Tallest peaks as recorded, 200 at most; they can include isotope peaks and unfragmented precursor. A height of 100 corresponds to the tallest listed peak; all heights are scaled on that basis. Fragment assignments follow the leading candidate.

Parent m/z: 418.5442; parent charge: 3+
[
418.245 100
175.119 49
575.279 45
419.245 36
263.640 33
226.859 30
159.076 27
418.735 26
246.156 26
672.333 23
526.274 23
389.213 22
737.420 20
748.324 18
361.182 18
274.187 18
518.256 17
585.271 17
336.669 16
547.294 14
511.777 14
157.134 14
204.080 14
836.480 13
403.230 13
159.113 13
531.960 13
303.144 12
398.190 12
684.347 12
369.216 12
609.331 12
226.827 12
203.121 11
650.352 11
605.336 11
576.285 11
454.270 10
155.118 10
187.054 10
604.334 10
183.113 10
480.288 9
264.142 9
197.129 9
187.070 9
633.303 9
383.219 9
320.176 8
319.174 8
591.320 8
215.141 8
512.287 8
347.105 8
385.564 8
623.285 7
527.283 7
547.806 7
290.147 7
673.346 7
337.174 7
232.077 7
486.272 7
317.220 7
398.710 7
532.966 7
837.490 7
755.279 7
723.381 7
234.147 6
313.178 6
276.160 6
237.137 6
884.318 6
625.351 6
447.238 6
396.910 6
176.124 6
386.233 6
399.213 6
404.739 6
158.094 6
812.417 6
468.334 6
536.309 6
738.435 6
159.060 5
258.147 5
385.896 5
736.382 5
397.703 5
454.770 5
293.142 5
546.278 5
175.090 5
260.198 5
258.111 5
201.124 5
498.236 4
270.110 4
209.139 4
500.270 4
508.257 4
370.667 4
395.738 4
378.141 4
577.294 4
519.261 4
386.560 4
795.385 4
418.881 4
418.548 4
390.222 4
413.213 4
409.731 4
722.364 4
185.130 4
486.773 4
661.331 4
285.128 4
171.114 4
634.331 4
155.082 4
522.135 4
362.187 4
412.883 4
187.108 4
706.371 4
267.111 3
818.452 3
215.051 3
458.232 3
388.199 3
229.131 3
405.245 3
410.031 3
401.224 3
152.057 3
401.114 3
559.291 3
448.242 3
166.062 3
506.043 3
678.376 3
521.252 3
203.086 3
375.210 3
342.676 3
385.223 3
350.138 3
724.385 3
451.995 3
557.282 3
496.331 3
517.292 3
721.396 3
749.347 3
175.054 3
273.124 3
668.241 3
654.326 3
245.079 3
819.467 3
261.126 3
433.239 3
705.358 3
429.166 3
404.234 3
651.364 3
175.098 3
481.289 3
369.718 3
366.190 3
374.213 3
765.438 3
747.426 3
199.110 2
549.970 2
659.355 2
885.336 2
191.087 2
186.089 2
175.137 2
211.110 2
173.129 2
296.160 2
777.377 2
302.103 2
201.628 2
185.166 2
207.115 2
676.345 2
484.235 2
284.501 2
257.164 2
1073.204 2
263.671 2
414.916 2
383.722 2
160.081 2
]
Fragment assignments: 260.198: y2 +IK, 317.220: y3 +G, 159.113: y3++, 480.288: y4 +Y, 609.331: y5 +E, 737.420: y6 +K, 369.216: y6++, 836.480: y7 +V, 454.270: y8++ +A, 511.777: y9++ +D, 547.294: y10++ +A, 232.077: b2 +C[Carbamidomethyl]A, 347.105: b3 +D, 591.320: y5-H2O, 296.160: y5-H2O++, 819.467: y7-NH3, 204.080: a2, 418.548: parent+++, 369.718: y6++ iso1, 418.881: parent+++ iso1, 454.770: y8++ iso1, 481.289: y4 iso1, 837.490: y7 iso1
Match: C[Carbamidomethyl]ADAVKEYGIK
Conf.: 99%
Chemical formula: C54H88N14O18S
Theoretical neutral mass: 1252.6122 Da
Share of listed intensity explained: 13%
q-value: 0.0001
Source protein: Small ribosomal subunit protein uS11 (rpsK, P0A7S1)
Position in protein: 70-80
Protein's organism: Escherichia coli
Observed mass: 1252.611 Da
Order taken from the database: I10-K11

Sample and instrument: Organism: Escherichia coli. The sample: material: cells. The proteins were cleaved with trypsin. Dissociation method: HCD.